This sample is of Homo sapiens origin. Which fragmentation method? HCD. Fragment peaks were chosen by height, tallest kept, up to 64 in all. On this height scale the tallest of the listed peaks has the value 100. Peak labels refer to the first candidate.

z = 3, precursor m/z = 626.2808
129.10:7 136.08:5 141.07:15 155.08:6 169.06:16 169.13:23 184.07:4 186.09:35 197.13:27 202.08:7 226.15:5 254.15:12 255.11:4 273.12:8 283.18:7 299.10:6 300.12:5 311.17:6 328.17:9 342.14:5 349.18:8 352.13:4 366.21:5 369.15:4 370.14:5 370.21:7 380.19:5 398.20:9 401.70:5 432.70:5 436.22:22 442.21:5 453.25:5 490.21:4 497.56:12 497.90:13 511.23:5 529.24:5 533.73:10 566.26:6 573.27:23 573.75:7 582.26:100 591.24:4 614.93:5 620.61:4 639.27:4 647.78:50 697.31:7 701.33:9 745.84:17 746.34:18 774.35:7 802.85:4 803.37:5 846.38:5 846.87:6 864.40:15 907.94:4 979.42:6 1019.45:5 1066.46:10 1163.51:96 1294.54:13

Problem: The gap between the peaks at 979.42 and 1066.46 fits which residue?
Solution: It works out to 87.04, which fits serine (S) (residue mass 87.03).

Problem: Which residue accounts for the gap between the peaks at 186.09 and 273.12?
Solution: The gap amounts to 87.03; the matching residue is serine (S) at residue mass 87.03.

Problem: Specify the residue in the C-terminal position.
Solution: Arginine (R).

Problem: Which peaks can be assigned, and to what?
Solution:
136.08 → Imm-Y
155.08 → internal GP
169.06 → b2-NH3
169.13 → internal PV-CO
184.07 → internal NS-H2O
186.09 → b2
197.13 → internal PV
202.08 → internal NS
254.15 → internal GPV
255.11 → b3-H2O
273.12 → b3
300.12 → internal PSD
311.17 → internal GGPV
328.17 → internal PVM
349.18 → y3
369.15 → b5-H2O
370.14 → b5-NH3
432.70 → y7²⁺
436.22 → y4
490.21 → y8²⁺
533.73 → y9²⁺
566.26 → b7-NH3
573.27 → y5
582.26 → y10²⁺
591.24 → internal PSDYQ
620.61 → precursor-NH3³⁺
639.27 → y11-NH3²⁺
647.78 → y11²⁺
697.31 → y12²⁺
701.33 → y6
745.84 → y13²⁺
746.34 → y13²⁺+i
774.35 → y14²⁺
802.85 → y15²⁺
846.38 → y16²⁺
846.87 → y16²⁺+i
864.40 → y7
979.42 → y8
1066.46 → y9
1163.51 → y10
1294.54 → y11

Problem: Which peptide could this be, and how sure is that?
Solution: ANSGGPVMPSDYQHSSSR - 0.99